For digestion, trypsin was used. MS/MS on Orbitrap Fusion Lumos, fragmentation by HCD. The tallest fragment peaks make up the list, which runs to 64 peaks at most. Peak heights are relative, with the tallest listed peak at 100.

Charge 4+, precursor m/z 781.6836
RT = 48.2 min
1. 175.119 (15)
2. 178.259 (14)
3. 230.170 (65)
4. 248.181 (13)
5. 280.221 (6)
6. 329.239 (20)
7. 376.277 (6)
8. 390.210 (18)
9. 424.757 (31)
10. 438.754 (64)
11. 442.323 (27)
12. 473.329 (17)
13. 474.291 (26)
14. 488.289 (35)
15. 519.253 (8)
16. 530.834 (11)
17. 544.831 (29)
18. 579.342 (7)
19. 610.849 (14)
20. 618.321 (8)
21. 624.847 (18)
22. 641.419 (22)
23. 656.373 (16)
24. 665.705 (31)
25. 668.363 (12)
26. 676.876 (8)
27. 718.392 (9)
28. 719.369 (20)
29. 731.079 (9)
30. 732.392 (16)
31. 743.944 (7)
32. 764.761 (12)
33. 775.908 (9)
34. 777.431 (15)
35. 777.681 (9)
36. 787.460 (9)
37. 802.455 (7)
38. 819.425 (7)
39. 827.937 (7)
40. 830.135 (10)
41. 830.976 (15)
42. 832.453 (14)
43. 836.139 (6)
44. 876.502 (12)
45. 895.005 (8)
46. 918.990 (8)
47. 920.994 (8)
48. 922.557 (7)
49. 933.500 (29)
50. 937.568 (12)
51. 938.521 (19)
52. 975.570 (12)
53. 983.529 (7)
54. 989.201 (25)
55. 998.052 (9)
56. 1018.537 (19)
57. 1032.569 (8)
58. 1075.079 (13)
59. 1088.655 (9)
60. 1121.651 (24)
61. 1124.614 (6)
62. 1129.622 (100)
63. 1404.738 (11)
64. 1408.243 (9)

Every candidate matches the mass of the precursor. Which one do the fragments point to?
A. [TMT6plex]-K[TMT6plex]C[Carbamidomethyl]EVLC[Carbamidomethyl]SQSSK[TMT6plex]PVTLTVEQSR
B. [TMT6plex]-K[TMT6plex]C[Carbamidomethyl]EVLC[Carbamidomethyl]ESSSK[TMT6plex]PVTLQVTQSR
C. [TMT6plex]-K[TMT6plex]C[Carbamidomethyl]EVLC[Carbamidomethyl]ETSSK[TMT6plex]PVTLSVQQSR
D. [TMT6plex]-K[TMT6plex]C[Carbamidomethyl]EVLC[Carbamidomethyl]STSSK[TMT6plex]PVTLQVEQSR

(A)

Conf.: 0.99
Annotation:
y1 175.12
intact tag 230.17
y3 390.21
b3^2 438.75
b4^2 488.29
y4 519.25
b5^2 544.83
y5 618.32
b6^2 624.85
internal SK[TMT6plex]PV 641.42
b11^3 665.71
b7^2 668.36
y6 719.37
b13^3 731.08
b8^2 732.39
y11^2 743.94
b14^3 764.76
b9^2 775.91
parent-17^4 777.43
parent-17^4 iso1 777.68
y12^2 787.46
b15^3 802.46
b10^2 819.43
y13^2 830.98
y7 832.45
b16^3 836.14
b3 876.50
y14^2 895.01
y8 933.50
y15^2 938.52
b4 975.57
b11^2 998.05
y16^2 1018.54
y9 1032.57
y17^2 1075.08
b5 1088.66
y18^2 1124.61
y10 1129.62